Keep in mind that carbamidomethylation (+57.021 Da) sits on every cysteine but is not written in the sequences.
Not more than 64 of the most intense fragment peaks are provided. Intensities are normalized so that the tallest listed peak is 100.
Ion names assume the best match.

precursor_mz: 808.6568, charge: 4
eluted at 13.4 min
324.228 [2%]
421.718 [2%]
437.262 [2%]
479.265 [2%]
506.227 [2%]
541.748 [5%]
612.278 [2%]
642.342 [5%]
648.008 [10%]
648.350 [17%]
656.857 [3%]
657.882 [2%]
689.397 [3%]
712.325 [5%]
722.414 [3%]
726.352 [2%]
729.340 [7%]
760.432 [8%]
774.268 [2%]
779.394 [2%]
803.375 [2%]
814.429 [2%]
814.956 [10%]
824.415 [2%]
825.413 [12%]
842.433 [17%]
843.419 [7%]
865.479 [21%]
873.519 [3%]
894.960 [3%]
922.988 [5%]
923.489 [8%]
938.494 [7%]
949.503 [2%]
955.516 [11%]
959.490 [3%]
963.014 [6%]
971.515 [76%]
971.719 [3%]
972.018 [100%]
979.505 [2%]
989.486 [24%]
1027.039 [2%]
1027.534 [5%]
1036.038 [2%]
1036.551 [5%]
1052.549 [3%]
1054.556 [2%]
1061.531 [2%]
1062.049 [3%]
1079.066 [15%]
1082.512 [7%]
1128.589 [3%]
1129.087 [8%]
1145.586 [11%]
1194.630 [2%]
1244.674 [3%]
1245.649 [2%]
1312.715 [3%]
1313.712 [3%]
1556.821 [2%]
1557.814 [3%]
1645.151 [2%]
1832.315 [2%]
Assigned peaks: 989.49 -> y(8), 1312.72 -> y(11) +PLI, 656.86 -> y(11)^2, 1556.82 -> y(13) +PF, 814.43 -> y(14)^2 +A, 612.28 -> b(5), 506.23 -> b(9)^2, 1082.51 -> b(10) +A, 541.75 -> b(10)^2, 729.34 -> b(13)^2 +FLD, 648.35 -> y(11)-NH3^2, 1313.71 -> y(11) isotope, 1557.81 -> y(13) isotope
Candidate: DM[Oxidation]HIVVGENAFLDFAPFPLIPFENAHFK [90%]
Formula: C154H219N35O40S | Theoretical neutral mass: 3230.5899 Da | Explained intensity: 16% | Organism: Helicobacter pylori

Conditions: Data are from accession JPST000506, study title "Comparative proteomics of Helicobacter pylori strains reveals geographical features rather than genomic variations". Conditions of this sample: organism: Helicobacter pylori. enzyme=trypsin.